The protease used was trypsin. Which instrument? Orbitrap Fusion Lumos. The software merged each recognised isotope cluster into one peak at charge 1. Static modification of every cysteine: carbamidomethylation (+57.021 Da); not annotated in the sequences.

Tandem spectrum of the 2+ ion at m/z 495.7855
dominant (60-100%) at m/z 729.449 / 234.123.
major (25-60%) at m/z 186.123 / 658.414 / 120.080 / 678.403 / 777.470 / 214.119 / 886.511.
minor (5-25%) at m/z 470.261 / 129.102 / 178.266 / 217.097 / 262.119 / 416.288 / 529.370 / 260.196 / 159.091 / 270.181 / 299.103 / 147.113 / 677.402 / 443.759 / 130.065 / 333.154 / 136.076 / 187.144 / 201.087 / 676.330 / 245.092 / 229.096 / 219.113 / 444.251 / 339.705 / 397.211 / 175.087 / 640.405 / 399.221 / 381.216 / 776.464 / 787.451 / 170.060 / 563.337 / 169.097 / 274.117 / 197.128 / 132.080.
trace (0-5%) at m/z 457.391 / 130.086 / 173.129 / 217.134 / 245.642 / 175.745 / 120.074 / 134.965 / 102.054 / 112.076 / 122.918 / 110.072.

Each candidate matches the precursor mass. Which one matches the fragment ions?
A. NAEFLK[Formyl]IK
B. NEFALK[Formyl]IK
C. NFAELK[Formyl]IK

C, which is NFAELK[Formyl]IK.

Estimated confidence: probable, 90%
Peaks accounted for: 102.054 is imm. E, 120.080 is imm. F, 129.102 is y1-H2O, 130.086 is y1-NH3, 147.113 is y1, 201.087 is internal AE, 219.113 is internal FA, 234.123 is a2, 245.092 is b2-NH3, 260.196 is y2, 262.119 is b2, 270.181 is internal LK[Formyl], 333.154 is b3, 399.221 is internal ELK[Formyl], 416.288 is y3, 470.261 is internal AELK[Formyl], 529.370 is y4, 640.405 is y5-H2O, 658.414 is y5, 729.449 is y6